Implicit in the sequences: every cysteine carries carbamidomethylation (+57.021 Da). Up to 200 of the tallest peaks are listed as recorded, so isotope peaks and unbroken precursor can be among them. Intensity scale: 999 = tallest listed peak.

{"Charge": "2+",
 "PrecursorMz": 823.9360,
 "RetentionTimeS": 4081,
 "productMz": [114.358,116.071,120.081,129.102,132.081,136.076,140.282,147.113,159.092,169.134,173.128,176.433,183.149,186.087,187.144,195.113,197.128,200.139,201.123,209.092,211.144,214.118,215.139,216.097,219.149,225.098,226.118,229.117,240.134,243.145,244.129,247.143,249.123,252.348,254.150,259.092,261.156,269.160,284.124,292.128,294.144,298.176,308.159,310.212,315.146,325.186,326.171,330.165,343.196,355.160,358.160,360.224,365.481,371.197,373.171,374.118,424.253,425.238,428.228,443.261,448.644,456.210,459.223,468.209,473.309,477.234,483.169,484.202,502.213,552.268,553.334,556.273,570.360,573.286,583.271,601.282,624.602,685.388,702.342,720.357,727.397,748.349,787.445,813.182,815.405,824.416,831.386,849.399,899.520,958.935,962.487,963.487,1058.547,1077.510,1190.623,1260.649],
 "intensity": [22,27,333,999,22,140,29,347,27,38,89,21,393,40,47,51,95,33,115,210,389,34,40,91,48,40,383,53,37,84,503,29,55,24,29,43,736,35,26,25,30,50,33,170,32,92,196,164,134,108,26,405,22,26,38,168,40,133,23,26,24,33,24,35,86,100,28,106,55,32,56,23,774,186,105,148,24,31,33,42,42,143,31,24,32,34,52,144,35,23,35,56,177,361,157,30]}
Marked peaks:
* 147.113 = y1
* 261.156 = y2
* 360.224 = y3
* 473.309 = y4
* 570.360 = y5
* 685.388 = y6
* 899.520 = y8
* 244.129 = b2
* 373.171 = b3
* 502.213 = b4
* 601.282 = b5
* 748.349 = b6
* 849.399 = b7
* 962.487 = b8
* 1077.510 = b9
* 129.102 = y1-H2O
* 243.145 = y2-H2O
* 343.196 = y3-NH3
* 553.334 = y5-NH3
* 226.118 = b2-H2O
* 355.160 = b3-H2O
* 484.202 = b4-H2O
* 583.271 = b5-H2O
* 831.386 = b7-H2O
* 573.286 = a5
* 720.357 = a6
* 183.149 = int. PI-CO
* 187.144 = int. TL-CO
* 197.128 = int. TL-H2O
* 201.123 = int. EV-CO
* 211.144 = int. PI
* 214.118 = int. VN
* 215.139 = int. TL
* 219.149 = int. VF-CO
* 229.117 = int. EV
* 247.143 = int. VF
* 249.123 = int. FT
* 259.092 = int. EE
* 310.212 = int. PIV
* 326.171 = int. LDP
* 330.165 = int. TLD
* 358.160 = int. EEV
* 374.118 = int. DEE
* 424.253 = int. PIVN
* 425.238 = int. DPIV
* 477.234 = int. EVFT
* 120.081 = immonium F
Putative peptide: KDEEVFTLDPIVNK [99%]
Modified residues: none
Formula: C74H119N17O25
Monoisotopic mass: 1645.8563 Da
Protein: Cruciform DNA-recognizing protein 1 (CRP1, P38845)
Location: 360-373
Precursor neutral mass: 1645.857 Da
Order taken from the database: K1-D2

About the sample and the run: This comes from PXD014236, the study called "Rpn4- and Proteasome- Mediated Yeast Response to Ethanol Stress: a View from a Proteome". The biological material was derived from Saccharomyces cerevisiae. Sample details: medium: YPD. Digestion: trypsin. Acquisition instrument: Q Exactive HF.